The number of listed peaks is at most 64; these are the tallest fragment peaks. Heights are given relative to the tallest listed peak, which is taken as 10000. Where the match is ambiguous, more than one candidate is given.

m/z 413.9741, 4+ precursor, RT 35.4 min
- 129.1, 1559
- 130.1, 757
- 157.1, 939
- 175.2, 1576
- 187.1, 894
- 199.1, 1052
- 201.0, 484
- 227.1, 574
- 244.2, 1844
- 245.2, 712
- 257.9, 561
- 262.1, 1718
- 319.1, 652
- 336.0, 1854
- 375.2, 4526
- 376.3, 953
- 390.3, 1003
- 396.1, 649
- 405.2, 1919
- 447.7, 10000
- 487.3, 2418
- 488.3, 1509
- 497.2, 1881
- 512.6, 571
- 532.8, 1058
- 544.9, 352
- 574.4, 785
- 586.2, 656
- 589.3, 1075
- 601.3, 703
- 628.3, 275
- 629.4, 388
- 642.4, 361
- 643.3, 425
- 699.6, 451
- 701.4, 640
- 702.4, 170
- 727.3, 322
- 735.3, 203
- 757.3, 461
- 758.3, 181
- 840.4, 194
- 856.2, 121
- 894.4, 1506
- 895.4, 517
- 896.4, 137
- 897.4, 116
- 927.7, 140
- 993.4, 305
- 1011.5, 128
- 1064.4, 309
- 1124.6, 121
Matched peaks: y1 at 175.2, y2 at 262.1, y3 at 375.2, y4 at 488.3, y5 at 589.3, b6++ at 390.3, b7 at 894.4, b7++ at 447.7, b8 at 993.4, b8++ at 497.2, b9 at 1064.4, b9++ at 532.8, y1-H2O at 157.1, y2-H2O at 244.2, y6-H2O at 642.4, y6-NH3 at 643.3, b3-H2O at 405.2, b10-H2O++ at 574.4, y3 isotope at 376.3, b7 isotope at 895.4
ID: HERIENDVATILSR, near certain
PTMs: none; Formula: C69H117N23O24; Source protein: Actin-binding protein WASF1 (Wasf1, Q8R5H6); Residues: 524-537; Taxon: Mus musculus; Neutral mass: 1651.867 Da; Order not shown by the fragments: H1-N6

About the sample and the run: Organism: Mus musculus. Experimental condition: strain: Swiss; material: brain synaptic membrane fraction; time: postnatal day 15; extract: co-immunoprecipitation, on-bead tryptic digest. Protein cleavage by trypsin. Spectra from Orbitrap Fusion, fragmentation method HCD. Low-resolution MS/MS; allow 0.5 m/z on fragment masses.